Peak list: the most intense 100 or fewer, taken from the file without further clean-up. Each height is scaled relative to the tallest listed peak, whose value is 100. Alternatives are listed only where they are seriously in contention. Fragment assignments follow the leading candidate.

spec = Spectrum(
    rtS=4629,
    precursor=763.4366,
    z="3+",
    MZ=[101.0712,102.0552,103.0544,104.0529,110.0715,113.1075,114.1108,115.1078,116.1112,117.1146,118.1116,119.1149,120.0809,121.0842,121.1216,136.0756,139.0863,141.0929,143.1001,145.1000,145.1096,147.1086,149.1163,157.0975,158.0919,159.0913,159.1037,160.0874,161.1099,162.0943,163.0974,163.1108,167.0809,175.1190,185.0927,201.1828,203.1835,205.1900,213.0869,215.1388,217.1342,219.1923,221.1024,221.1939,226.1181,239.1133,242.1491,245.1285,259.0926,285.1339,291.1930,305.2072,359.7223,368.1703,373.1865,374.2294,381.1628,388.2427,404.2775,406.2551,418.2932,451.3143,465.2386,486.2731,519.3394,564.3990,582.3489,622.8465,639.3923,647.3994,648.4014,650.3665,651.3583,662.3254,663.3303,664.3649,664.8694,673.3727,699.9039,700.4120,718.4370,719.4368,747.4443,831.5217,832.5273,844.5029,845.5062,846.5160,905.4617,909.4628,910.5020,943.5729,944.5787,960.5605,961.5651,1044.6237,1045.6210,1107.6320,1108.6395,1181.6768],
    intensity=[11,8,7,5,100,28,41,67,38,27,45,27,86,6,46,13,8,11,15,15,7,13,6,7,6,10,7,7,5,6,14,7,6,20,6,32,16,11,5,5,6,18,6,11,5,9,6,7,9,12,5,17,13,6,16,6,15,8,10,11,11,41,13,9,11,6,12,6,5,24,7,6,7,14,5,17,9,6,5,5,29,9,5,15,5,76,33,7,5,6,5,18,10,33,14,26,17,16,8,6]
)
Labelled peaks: 175.1190 -> y(1), 747.4443 -> y(6), 374.2294 -> y(6)²⁺, 844.5029 -> y(7), 943.5729 -> y(8), 1044.6237 -> y(9), 1181.6768 -> y(10), 406.2551 -> b(1), 519.3394 -> b(2), 647.3994 -> b(3), 718.4370 -> b(4), 831.5217 -> b(5), 960.5605 -> b(6), 1107.6320 -> b(7), 622.8465 -> b(8)²⁺, 673.3727 -> b(9)²⁺, 158.0919 -> y(1)-NH3, 582.3489 -> y(10)-H2O²⁺, 664.3649 -> b(9)-H2O²⁺, 217.1342 -> int(PF-CO), 221.1024 -> int(HT-H2O), 239.1133 -> int(HT), 242.1491 -> int(LQ), 245.1285 -> int(PF), 285.1339 -> int(FH), 373.1865 -> int(PFQ), 486.2731 -> int(PFQL), 101.0712 -> Q immonium, 102.0552 -> E immonium, 110.0715 -> H immonium, 113.1075 -> reporter ion, 114.1108 -> reporter ion, 115.1078 -> reporter ion, 116.1112 -> reporter ion, 117.1146 -> reporter ion, 118.1116 -> reporter ion, 119.1149 -> reporter ion, 121.1216 -> reporter ion, 648.4014 -> b(3) isotope, 664.8694 -> b(9)-H2O²⁺ isotope, 719.4368 -> b(4) isotope, 832.5273 -> b(5) isotope, 845.5062 -> y(7) isotope, 846.5160 -> y(7) 2nd isotope, 944.5787 -> y(8) isotope, 961.5651 -> b(6) isotope, 1045.6210 -> y(9) isotope, 1108.6395 -> b(7) isotope
Putative peptide: [+304.2054]-TLQALEFHTVPFQLLAR - almost certain, 99%
Mods: an iTRAQ 8-plex tag on the N-terminus
Elemental formula: C100[13C]7H170N27[15N]O27
Theoretical neutral mass: 2287.2995 Da
Share of listed intensity explained: 62%
Cleavages seen: 12 of 16
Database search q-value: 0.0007
From protein: Galectin-3-binding protein (LGALS3BP, Q08380)
Location: 377-393
Organism: Homo sapiens
Neutral mass: 2287.288 Da
Order taken from the database: F12-A16

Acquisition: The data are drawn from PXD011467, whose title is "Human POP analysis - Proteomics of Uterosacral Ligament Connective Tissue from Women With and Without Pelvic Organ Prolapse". Organism(s): Homo sapiens. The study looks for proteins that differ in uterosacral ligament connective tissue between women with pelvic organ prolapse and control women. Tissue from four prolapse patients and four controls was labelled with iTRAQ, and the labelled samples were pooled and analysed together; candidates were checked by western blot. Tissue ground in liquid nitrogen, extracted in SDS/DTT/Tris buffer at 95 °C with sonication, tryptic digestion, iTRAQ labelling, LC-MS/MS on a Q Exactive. Recorded for this sample: material: uterosacral ligament connective tissue. Digestion was done with trypsin. Mass spectrometer: Q Exactive.